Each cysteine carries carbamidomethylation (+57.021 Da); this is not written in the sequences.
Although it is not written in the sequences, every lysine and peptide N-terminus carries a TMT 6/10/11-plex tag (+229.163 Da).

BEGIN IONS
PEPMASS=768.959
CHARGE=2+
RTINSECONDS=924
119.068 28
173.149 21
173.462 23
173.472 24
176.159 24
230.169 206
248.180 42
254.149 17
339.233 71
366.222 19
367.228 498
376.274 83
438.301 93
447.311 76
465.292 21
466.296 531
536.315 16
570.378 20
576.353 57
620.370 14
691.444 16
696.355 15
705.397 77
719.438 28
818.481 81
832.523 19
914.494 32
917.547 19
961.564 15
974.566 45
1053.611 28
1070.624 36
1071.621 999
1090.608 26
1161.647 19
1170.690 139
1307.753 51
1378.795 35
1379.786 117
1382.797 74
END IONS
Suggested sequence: HVPGVIEEAK
Estimated confidence: 99%
Alternatives: n/a
Modifications: only the fixed ones
Formula: C64[13C]8H119N15[15N]2O19
Explained intensity: 85%
Bond coverage: 9 of 9
Species: Chaetomium thermophilum
Measured neutral mass: 1535.903 Da
Fragment ions: 376.274 y1 +K; 447.311 y2 +A; 576.353 y3 +E; 705.397 y4 +E; 818.481 y5 +I; 917.547 y6 +V; 974.566 y7 +G; 1071.621 y8 +P; 536.315 y8++; 1170.690 y9 +V; 367.228 b1 +H; 466.296 b2 +V; 620.370 b4 +PG; 719.438 b5 +V; 832.523 b6 +I; 961.564 b7 +E; 1090.608 b8 +E; 1161.647 b9 +A; 1053.611 y8-H2O; 339.233 a1; 438.301 a2; 691.444 a5; 254.149 int VPG; 230.169 whole tag

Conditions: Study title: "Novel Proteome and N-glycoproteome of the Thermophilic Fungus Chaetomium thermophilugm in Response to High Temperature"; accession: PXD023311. organism=Thermochaetoides thermophila. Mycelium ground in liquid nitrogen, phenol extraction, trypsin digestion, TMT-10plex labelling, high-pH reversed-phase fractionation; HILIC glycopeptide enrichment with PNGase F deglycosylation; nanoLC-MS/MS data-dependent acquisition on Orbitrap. Sample details: strain: CGMCC 3.17990; material: mycelium; medium: CCM medium; time: 3 days growth; temperature: 30, 50 and 55 °C mixed in one TMT set; fraction: 14. The sample was digested using trypsin. The spectra come from Q Exactive Plus, and fragmentation was by HCD.